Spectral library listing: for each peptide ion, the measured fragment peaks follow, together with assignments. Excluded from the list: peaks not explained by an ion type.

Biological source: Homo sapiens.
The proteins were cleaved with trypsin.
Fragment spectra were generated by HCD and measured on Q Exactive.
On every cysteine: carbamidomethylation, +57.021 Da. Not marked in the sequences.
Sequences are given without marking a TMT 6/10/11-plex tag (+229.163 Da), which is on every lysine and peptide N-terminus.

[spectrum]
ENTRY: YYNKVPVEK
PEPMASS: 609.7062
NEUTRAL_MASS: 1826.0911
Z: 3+
#m/z;RelativeIntensity;ion
230.170;999;whole tag
701.439;772;y4
514.303;397;b4²⁺
376.276;307;y1
563.837;238;b5²⁺
505.318;219;y2
393.233;178;b1
717.939;94;y8²⁺
800.511;87;y5
670.340;86;b3
365.238;81;a1
556.296;76;b2
136.076;74;imm. Y
604.389;69;y3
636.412;59;y7²⁺
1027.599;48;b4
726.419;46;b8²⁺
Confidence in the match: 99%

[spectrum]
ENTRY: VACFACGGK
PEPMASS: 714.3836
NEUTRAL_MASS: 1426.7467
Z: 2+
#m/z;RelativeIntensity;ion
230.169;999;whole tag
329.238;251;b1
301.243;227;a1
1099.521;181;y8
376.274;167;y1
650.348;164;y4
560.306;157;b3
400.275;156;b2
721.386;155;y5
490.319;141;y3
120.081;107;imm. F
707.375;92;b4
778.410;90;b5
1028.481;87;y7
532.312;75;a3
679.380;70;a4
868.454;68;y6
Confidence in the match: 99%

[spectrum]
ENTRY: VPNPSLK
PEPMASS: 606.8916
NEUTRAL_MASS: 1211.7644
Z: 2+
#m/z;RelativeIntensity;ion
230.169;999;whole tag
884.540;663;y6
329.238;620;b1
673.444;581;y4
301.243;518;a1
376.276;268;y1
212.103;267;int PN
489.360;126;y2
787.487;101;y5
540.334;78;b3
576.391;72;y3
337.226;53;y4²⁺
184.108;51;int PN-CO
167.081;50;int PS-H2O
185.092;34;int PS
867.515;33;y6-NH3
866.533;32;y6-H2O
Confidence in the match: 99%

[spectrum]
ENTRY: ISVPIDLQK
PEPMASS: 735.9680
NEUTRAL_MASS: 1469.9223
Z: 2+
#m/z;RelativeIntensity;ion
230.169;999;whole tag
430.285;813;b2
942.580;723;y6
529.354;465;b3
376.275;418;y1
617.417;399;y3
343.253;364;b1
854.516;263;b6
315.258;259;a1
501.359;254;a3
732.444;182;y4
504.334;177;y2
1128.680;173;y8
326.170;148;int PID
511.344;137;b3-H2O
412.274;110;b2-H2O
1041.646;72;y7
402.290;57;a2
739.491;56;b5
967.600;52;b7
439.253;51;int PIDL
1095.659;50;b8
845.528;46;y5
Confidence in the match: 99%